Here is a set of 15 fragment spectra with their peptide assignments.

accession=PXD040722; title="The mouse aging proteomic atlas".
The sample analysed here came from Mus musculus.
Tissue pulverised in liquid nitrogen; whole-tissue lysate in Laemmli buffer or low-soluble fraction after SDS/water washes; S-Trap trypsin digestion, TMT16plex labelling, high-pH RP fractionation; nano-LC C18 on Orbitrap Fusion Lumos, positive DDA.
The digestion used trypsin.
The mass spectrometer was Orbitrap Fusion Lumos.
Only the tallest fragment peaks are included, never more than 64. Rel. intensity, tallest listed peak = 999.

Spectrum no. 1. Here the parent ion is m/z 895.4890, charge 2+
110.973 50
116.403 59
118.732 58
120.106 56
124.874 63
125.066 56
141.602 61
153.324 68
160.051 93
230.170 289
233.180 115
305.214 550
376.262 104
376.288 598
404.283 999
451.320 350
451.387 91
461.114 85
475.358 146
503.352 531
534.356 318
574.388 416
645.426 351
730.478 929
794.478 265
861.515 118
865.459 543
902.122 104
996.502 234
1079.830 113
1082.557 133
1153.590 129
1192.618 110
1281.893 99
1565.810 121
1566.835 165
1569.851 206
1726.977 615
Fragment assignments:
- 451.320: y1
- 794.478: y4
- 404.283: b1
- 503.352: b2
- 574.388: b3
- 645.426: b4
- 865.459: b6
- 996.502: b7
- 1192.618: b9
- 534.356: y2-CH4SO
- 730.478: y4-CH4SO
- 861.515: y5-CH4SO
- 376.288: a1
- 475.358: a2
- 305.214: tag ion
Peptide: [+304.2071]-VVAAC[+45.9877]AMPVM[+15.9949]K[+304.2071] - 90%

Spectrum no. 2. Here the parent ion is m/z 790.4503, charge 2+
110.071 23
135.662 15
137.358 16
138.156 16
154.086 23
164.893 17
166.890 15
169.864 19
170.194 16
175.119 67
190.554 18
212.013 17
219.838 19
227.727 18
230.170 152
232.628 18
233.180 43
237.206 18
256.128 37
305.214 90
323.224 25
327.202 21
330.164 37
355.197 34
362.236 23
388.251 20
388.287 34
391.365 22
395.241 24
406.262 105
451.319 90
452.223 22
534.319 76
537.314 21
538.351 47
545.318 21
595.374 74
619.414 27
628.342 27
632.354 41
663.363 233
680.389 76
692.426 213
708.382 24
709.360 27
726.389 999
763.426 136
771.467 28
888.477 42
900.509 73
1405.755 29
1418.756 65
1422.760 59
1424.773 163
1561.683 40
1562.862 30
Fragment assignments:
- 451.319: y1
- 538.351: y2
- 595.374: y3
- 692.426: y4
- 395.241: y5 2+
- 406.262: b1
- 534.319: b2
- 663.363: b3
- 888.477: b5
- 771.467: y5-H2O
- 900.509: y6-NH3
- 305.214: tag ion
Peptide: (+304.21)-TQEQPPGSK(+304.21) - 99%
PTMs: a TMTpro tag on the N-terminus and a TMTpro tag on K9 | Formula: C56[13C]14H116N14[15N]4O22 | Residues whose order the peaks leave open: none

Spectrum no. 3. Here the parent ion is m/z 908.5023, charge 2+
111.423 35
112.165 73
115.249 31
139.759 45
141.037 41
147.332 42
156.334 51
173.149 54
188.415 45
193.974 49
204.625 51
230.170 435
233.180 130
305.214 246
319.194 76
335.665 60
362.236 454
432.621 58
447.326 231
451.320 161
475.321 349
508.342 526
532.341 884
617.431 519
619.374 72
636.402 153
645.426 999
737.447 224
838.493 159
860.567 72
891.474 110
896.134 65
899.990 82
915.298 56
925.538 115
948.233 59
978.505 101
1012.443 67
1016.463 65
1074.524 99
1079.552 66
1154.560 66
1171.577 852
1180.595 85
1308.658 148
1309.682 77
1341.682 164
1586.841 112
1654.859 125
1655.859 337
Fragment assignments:
- 451.320: y1
- 508.342: y2
- 636.402: y3
- 737.447: y4
- 838.493: y5
- 1074.524: y7
- 1171.577: y8
- 1341.682: y10
- 362.236: b1
- 475.321: b2
- 532.341: b3
- 645.426: b4
- 891.474: b6
- 978.505: b7
- 1079.552: b8
- 1180.595: b9
- 1308.658: b10
- 619.374: y3-NH3
- 1154.560: y8-NH3
- 447.326: a2
- 617.431: a4
- 899.990: prec-NH3 2+
- 305.214: tag ion
Peptide: [+304.2071]-GIGLPC[+45.9877]STTQGK[+304.2071] - 90%

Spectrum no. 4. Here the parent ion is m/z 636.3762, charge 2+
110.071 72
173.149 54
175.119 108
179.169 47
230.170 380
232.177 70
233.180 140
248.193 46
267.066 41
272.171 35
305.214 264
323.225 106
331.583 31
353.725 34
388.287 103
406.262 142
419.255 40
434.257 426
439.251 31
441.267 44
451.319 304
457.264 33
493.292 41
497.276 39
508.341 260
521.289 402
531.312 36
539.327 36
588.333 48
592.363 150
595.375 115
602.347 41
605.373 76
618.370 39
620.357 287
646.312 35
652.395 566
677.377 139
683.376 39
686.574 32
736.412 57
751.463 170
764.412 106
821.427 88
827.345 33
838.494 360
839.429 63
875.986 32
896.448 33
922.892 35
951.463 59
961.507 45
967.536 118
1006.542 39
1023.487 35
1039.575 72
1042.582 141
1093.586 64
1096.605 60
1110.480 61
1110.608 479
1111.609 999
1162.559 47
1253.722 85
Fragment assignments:
- 451.319: y1
- 508.341: y2
- 595.375: y3
- 652.395: y4
- 751.463: y5
- 838.494: y6
- 434.257: b1
- 521.289: b2
- 620.357: b3
- 677.377: b4
- 764.412: b5
- 821.427: b6
- 602.347: b3-H2O
- 406.262: a1
- 493.292: a2
- 592.363: a3
- 736.412: a5
- 305.214: tag ion
Peptide: (+304.21)-ESVGSGK(+304.21) - 99%
PTMs: a TMTpro tag on the N-terminus and a TMTpro tag on K7 | Formula: C42[13C]14H96N10[15N]4O18 | Residues whose order the peaks leave open: none

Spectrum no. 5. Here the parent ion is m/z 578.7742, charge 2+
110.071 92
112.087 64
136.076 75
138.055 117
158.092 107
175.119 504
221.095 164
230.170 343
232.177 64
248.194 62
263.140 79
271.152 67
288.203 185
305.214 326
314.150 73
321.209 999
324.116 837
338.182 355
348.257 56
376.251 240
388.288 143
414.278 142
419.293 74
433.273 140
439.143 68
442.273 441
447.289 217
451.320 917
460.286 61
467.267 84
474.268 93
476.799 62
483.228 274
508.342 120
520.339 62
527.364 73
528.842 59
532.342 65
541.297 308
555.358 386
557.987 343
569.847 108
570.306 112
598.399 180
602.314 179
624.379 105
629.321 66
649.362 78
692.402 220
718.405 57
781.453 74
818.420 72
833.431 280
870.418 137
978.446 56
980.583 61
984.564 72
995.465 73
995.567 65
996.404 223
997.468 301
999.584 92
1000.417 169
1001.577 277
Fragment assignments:
- 175.119: y1
- 324.116: y2
- 439.143: y3
- 433.273: b1
- 532.342: b2
- 718.405: b4
- 833.431: b5
- 158.092: y1-NH3
- 112.087: R-NH3 immonium
- 305.214: tag ion
Peptide: [+304.2071]-QVGEDC[+45.9877]R - 90%

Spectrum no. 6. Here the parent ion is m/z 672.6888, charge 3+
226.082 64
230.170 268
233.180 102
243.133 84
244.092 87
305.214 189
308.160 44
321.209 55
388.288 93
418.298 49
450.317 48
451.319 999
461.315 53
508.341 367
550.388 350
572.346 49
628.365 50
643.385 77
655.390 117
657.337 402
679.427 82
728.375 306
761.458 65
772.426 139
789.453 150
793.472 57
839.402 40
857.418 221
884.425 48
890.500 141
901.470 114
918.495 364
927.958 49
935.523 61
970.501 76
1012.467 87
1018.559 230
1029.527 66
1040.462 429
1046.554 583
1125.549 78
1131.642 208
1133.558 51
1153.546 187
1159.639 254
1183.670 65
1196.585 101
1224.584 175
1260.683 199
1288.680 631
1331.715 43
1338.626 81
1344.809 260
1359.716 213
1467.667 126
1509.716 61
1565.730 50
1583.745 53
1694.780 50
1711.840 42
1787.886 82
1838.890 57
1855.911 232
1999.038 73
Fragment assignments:
- 451.319: y1
- 508.341: y2
- 657.337: y3
- 728.375: y4
- 857.418: y5
- 970.501: y6
- 461.315: b1
- 789.453: b4
- 918.495: b5
- 1046.554: b6
- 1159.639: b7
- 1288.680: b8
- 1359.716: b9
- 1565.730: b11
- 839.402: y5-H2O
- 1338.626: y9-H2O
- 572.346: b2-NH3
- 643.385: b3-NH3
- 772.426: b4-NH3
- 901.470: b5-NH3
- 1029.527: b6-NH3
- 761.458: a4
- 890.500: a5
- 1018.559: a6
- 1131.642: a7
- 1260.683: a8
- 1331.715: a9
- 243.133: internal LE
- 305.214: tag ion
Peptide: [+304.2071]-RQAEEQLEAC[+45.9877]GK[+304.2071] - 90%

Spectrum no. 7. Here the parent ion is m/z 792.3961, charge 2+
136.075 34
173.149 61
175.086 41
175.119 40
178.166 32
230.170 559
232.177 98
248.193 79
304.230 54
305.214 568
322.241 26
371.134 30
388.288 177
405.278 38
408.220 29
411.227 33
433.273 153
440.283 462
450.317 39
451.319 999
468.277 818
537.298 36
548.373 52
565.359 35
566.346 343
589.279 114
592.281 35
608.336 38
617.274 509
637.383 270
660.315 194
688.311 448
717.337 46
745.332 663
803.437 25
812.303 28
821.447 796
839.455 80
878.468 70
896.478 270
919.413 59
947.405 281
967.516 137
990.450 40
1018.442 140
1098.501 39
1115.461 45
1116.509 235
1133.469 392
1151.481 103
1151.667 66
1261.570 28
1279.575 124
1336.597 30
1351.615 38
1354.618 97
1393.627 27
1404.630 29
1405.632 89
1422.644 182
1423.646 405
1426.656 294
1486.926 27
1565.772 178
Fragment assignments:
- 451.319: y1
- 566.346: y2
- 839.455: y4
- 896.478: y5
- 688.311: b3
- 745.332: b4
- 1018.442: b6
- 1133.469: b7
- 821.447: y4-H2O
- 411.227: y4-H2O 2+
- 878.468: y5-H2O
- 1115.461: b7-H2O
- 660.315: a3
- 717.337: a4
- 990.450: a6
- 305.214: tag ion
Peptide: [+304.2071]-FC[+45.9877]SGSWDK[+304.2071] - 90%

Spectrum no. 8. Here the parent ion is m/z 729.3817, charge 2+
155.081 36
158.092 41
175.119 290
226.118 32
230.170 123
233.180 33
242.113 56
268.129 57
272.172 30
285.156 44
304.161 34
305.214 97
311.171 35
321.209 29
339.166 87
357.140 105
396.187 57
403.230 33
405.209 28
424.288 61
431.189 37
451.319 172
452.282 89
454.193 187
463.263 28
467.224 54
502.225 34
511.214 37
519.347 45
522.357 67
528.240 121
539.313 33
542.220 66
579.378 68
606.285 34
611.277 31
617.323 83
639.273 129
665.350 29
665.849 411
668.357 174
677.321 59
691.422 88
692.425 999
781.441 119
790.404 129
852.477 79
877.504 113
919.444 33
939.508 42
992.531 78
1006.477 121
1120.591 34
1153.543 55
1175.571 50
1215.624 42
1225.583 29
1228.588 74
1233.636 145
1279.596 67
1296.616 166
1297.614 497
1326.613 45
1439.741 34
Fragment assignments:
- 175.119: y1
- 304.161: y2
- 405.209: y3
- 606.285: y5
- 677.321: y6
- 339.166: y6 2+
- 790.404: y7
- 919.444: y8
- 1006.477: y9
- 452.282: b1
- 539.313: b2
- 668.357: b3
- 781.441: b4
- 852.477: b5
- 939.508: b6
- 158.092: y1-NH3
- 502.225: y4-NH3
- 424.288: a1
- 305.214: tag ion
Peptide: (+304.21)-FSEIASNTER - 99%
PTMs: a TMTpro tag on the N-terminus | Formula: C56[13C]7H101N15[15N]2O22 | Residues whose order the peaks leave open: none

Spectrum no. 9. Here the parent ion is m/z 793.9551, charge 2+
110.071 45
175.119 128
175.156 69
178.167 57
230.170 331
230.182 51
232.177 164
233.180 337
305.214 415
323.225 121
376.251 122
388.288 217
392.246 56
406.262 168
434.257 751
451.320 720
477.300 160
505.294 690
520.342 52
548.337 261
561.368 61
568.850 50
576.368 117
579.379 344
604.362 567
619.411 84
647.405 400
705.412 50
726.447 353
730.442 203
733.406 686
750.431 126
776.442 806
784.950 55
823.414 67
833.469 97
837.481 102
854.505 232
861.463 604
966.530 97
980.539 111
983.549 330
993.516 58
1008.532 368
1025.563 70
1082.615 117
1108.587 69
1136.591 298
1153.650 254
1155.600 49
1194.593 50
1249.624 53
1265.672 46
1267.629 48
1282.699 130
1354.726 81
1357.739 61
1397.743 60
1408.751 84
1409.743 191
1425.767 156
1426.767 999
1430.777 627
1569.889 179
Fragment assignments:
- 451.320: y1
- 579.379: y2
- 726.447: y3
- 854.505: y4
- 983.549: y5
- 1082.615: y6
- 1153.650: y7
- 434.257: b1
- 505.294: b2
- 604.362: b3
- 733.406: b4
- 861.463: b5
- 1008.532: b6
- 1136.591: b7
- 561.368: y2-H2O
- 837.481: y4-NH3
- 966.530: y5-NH3
- 406.262: a1
- 477.300: a2
- 576.368: a3
- 705.412: a4
- 833.469: a5
- 980.539: a6
- 784.950: prec-H2O 2+
- 305.214: tag ion
Peptide: (+304.21)-EAVEQFQK(+304.21) - 99%
PTMs: a TMTpro tag on the N-terminus and a TMTpro tag on K8 | Formula: C59[13C]14H117N13[15N]4O21 | Residues whose order the peaks leave open: none

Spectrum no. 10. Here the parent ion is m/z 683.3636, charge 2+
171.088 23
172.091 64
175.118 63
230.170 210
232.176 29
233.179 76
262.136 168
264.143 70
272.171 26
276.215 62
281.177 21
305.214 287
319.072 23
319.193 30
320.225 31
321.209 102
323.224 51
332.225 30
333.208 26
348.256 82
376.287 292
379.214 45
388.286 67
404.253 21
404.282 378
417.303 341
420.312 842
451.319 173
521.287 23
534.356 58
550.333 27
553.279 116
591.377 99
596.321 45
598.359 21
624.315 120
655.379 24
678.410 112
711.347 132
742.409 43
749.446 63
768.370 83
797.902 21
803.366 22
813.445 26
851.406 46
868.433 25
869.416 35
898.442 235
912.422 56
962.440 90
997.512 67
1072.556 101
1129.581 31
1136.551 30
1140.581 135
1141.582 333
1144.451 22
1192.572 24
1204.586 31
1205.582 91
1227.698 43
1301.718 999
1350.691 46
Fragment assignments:
- 451.319: y1
- 598.359: y2
- 655.379: y3
- 742.409: y4
- 813.445: y5
- 962.440: y6
- 404.282: b1
- 553.279: b2
- 624.315: b3
- 711.347: b4
- 768.370: b5
- 534.356: y2-CH4SO
- 591.377: y3-CH4SO
- 678.410: y4-CH4SO
- 749.446: y5-CH4SO
- 898.442: y6-CH4SO
- 851.406: b6-CH4SO
- 376.287: a1
- 596.321: a3
- 305.214: tag ion
Peptide: [+304.2071]-VC[+45.9877]ASGM[+15.9949]K[+304.2071] - 90%

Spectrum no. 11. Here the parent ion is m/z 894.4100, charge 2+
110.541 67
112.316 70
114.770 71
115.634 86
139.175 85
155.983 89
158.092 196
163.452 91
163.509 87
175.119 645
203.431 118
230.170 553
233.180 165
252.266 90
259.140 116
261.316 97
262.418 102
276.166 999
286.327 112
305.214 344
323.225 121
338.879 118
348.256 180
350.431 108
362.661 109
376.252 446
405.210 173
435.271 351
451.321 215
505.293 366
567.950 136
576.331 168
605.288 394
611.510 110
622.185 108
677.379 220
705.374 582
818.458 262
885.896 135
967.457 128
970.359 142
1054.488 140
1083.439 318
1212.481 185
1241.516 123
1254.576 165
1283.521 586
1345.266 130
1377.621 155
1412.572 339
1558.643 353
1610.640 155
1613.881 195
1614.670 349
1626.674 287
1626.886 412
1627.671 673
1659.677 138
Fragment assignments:
- 175.119: y1
- 276.166: y2
- 405.210: y3
- 605.288: y5
- 970.359: y8
- 1083.439: y9
- 1212.481: y10
- 1283.521: y11
- 1412.572: y12
- 376.252: b1
- 505.293: b2
- 576.331: b3
- 705.374: b4
- 818.458: b5
- 967.457: b6
- 1054.488: b7
- 1254.576: b9
- 158.092: y1-NH3
- 259.140: y2-NH3
- 348.256: a1
- 677.379: a4
- 885.896: prec-NH3 2+
- 305.214: tag ion
Peptide: [+304.2071]-AEAELC[+45.9877]SEAEETR - 90%

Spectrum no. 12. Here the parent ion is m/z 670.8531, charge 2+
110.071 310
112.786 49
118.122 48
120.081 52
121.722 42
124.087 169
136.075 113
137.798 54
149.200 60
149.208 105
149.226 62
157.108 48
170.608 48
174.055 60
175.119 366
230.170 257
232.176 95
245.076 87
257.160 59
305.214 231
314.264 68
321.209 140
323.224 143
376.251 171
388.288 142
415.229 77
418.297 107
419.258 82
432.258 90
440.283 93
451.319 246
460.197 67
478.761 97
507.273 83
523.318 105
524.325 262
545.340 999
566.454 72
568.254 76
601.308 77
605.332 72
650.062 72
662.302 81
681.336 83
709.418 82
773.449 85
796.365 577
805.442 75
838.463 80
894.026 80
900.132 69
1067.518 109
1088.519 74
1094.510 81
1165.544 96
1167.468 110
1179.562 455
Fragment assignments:
- 175.119: y1
- 432.258: y4
- 545.340: y5
- 773.449: y7
- 419.258: b1
- 568.254: b2
- 681.336: b3
- 796.365: b4
- 1067.518: b7
- 157.108: y1-H2O
- 257.160: y2-NH3
- 415.229: y4-NH3
- 305.214: tag ion
Peptide: [+304.2071]-NC[+45.9877]IDITGVR - 90%

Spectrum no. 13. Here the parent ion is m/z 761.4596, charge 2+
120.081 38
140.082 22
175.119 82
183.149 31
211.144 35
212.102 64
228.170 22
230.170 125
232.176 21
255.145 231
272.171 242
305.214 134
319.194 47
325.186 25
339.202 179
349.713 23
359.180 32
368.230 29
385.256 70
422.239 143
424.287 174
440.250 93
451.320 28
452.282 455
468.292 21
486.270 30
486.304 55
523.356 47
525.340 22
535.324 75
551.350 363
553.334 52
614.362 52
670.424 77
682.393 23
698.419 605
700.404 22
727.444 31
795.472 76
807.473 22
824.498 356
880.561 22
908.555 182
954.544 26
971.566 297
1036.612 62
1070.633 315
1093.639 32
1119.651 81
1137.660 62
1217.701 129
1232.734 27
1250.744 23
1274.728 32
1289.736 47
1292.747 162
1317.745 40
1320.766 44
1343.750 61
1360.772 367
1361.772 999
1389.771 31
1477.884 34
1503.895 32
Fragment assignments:
- 175.119: y1
- 272.171: y2
- 385.256: y3
- 486.304: y4
- 614.362: y5
- 727.444: y6
- 824.498: y7
- 971.566: y8
- 1070.633: y9
- 452.282: b1
- 551.350: b2
- 698.419: b3
- 795.472: b4
- 908.555: b5
- 1036.612: b6
- 1137.660: b7
- 1250.744: b8
- 255.145: y2-NH3
- 368.230: y3-NH3
- 468.292: y4-H2O
- 807.473: y7-NH3
- 954.544: y8-NH3
- 1119.651: b7-H2O
- 1232.734: b8-H2O
- 424.287: a1
- 523.356: a2
- 670.424: a3
- 880.561: a5
- 183.149: internal PL-CO
- 211.144: internal PL
- 339.202: internal PLQ
- 440.250: internal PLQT
- 486.270: internal FPLQ
- 553.334: internal PLQTI
- 120.081: F immonium
- 305.214: tag ion
Peptide: (+304.21)-FVFPLQTIPR - 99%
PTMs: a TMTpro tag on the N-terminus | Formula: C68[13C]7H117N15[15N]2O16 | Residues whose order the peaks leave open: none

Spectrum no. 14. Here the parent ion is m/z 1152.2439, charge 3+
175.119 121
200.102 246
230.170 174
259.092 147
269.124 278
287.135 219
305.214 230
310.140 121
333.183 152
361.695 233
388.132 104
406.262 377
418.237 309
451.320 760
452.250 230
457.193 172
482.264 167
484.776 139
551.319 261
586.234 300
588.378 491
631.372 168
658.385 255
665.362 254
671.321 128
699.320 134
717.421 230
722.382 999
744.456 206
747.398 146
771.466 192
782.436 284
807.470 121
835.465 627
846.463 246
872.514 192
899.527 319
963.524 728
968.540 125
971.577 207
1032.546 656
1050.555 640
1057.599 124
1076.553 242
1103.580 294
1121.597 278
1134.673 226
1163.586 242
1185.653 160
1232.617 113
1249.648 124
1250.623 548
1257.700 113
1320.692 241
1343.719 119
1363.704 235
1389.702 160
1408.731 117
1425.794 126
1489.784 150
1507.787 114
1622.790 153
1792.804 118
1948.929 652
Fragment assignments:
- 451.320: y1
- 588.378: y2
- 717.421: y3
- 846.463: y4
- 1076.553: y6
- 1163.586: y7
- 1250.623: y8
- 1363.704: y9
- 1948.929: y14
- 452.250: b1
- 551.319: b2
- 665.362: b4
- 722.382: b5
- 835.465: b6
- 963.524: b7
- 1050.555: b8
- 1121.597: b9
- 1249.648: b10
- 1320.692: b11
- 658.385: b5-CH4SO
- 771.466: b6-CH4SO
- 899.527: b7-CH4SO
- 1032.546: b8-H2O
- 1057.599: b9-CH4SO
- 1103.580: b9-H2O
- 1185.653: b10-CH4SO
- 1232.617: b10-NH3
- 1343.719: b12-CH4SO
- 1389.702: b12-H2O
- 807.470: a6
- 200.102: internal AQ
- 259.092: internal EE
- 269.124: internal QSA-H2O
- 287.135: internal QSA
- 388.132: internal EEE
- 457.193: internal PTEE
- 586.234: internal PTEEE
- 699.320: internal PTEEEL
- 305.214: tag ion
Peptide: (+304.21)-M(+15.99)VGGGLQSAQASVPTEEELSSTEEEHK(+304.21) - 99%
PTMs: a TMTpro tag on the N-terminus, oxidation on M1 and a TMTpro tag on K27 | Formula: C132[13C]14H238N34[15N]4O55S | Residues whose order the peaks leave open: S12-V13, P14-E18, T22-E23

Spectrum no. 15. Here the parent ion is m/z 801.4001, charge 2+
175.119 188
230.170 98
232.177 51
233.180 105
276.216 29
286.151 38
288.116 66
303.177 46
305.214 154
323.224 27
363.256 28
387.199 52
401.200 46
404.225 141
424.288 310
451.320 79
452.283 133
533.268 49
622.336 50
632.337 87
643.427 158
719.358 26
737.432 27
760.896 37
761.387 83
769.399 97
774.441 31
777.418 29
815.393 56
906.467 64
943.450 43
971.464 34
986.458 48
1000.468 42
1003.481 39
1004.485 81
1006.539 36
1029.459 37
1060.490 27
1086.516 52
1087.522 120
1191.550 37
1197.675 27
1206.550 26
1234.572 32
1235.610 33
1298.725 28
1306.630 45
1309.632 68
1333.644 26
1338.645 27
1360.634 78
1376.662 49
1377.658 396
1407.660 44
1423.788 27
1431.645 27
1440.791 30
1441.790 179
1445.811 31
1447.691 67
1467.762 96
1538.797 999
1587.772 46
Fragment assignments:
- 175.119: y1
- 303.177: y2
- 404.225: y3
- 533.268: y4
- 632.337: y5
- 761.387: y6
- 1003.481: y8
- 452.283: b1
- 286.151: y2-NH3
- 387.199: y3-NH3
- 986.458: y8-NH3
- 1086.516: y9-CH4SO
- 777.418: b4-CH4SO
- 906.467: b5-CH4SO
- 424.288: a1
- 769.399: prec-CH4SO 2+
- 305.214: tag ion
Peptide: (+304.21)-FM(+15.99)NQEVETQR - 99%
PTMs: a TMTpro tag on the N-terminus and oxidation on M2 | Formula: C61[13C]7H109N17[15N]2O23S | Residues whose order the peaks leave open: N3-Q4